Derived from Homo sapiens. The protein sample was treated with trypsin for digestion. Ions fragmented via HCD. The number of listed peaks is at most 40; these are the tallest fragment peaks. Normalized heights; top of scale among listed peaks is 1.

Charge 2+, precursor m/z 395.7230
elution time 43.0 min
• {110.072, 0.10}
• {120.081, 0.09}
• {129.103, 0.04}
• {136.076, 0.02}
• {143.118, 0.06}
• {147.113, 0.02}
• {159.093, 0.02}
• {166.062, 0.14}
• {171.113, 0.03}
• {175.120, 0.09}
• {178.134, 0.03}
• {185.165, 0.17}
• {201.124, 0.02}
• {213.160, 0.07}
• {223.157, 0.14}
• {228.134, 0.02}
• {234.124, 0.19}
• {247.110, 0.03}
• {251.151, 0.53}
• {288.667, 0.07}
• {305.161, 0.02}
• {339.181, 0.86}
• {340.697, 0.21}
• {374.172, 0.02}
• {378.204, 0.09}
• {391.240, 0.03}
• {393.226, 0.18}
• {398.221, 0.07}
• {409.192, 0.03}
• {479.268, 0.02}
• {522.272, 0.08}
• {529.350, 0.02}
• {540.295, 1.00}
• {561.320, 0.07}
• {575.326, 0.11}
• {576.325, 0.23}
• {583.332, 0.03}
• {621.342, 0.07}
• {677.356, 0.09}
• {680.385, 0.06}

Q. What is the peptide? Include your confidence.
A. LHFAFR
P(correct): 90%

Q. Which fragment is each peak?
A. y1 (175.120); y3 (393.226); y4 (540.295); y5 (677.356); y5²⁺ (339.181); b2 (251.151); b3 (398.221); y2-NH3 (305.161); a2 (223.157); immonium H (110.072); immonium F (120.081)

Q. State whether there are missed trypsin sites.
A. None were missed.

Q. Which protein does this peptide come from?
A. Calcineurin B homologous protein 1 (CHP1, Q99653), residues 115 to 120; the same sequence is also encoded elsewhere (other genes: 1).